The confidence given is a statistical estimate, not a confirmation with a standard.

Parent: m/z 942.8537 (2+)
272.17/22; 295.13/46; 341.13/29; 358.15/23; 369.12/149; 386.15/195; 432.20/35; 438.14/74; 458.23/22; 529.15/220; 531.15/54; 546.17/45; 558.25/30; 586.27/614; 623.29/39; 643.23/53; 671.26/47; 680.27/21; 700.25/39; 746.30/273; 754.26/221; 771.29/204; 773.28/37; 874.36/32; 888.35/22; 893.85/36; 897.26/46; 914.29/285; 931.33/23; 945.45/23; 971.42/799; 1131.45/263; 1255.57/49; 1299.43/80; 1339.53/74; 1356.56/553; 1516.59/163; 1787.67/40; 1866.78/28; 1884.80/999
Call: C[+39.9949]PQC[+57.0215]PQC[+57.0215]PQC[+57.0215]PGC[+57.0215]PR
Chance of being right: 70%
Could also be: none found
Precursor neutral mass: 1883.693 Da
Matched peaks:
mz,ion
971.42,y8
586.27,y5
1356.56,y11
914.29,b7
746.30,y6
1131.45,y9
754.26,b6
529.15,b4
771.29,int(PQC[+57.0215]PQC[+57.0215])
386.15,int(PQC[+57.0215])
1516.59,y12
369.12,b3
1299.43,b10
1339.53,y11-17
897.26,b7-17
700.25,int(PQC[+57.0215]PGC[+57.0215])
432.20,y3
874.36,y7
341.13,a3
272.17,y2

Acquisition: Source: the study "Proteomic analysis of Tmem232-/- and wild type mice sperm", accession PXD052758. In terms of species, the sample is from Mus musculus. The sample: material: sperm from caudal epididymis; time: 8 weeks old; multiplexed genotypes: Tmem232 knockout and wild type. Enzyme: trypsin. These spectra were measured on timsTOF Pro. Fragment m/z values are singly charged equivalents where a charge could be assigned, and as recorded otherwise.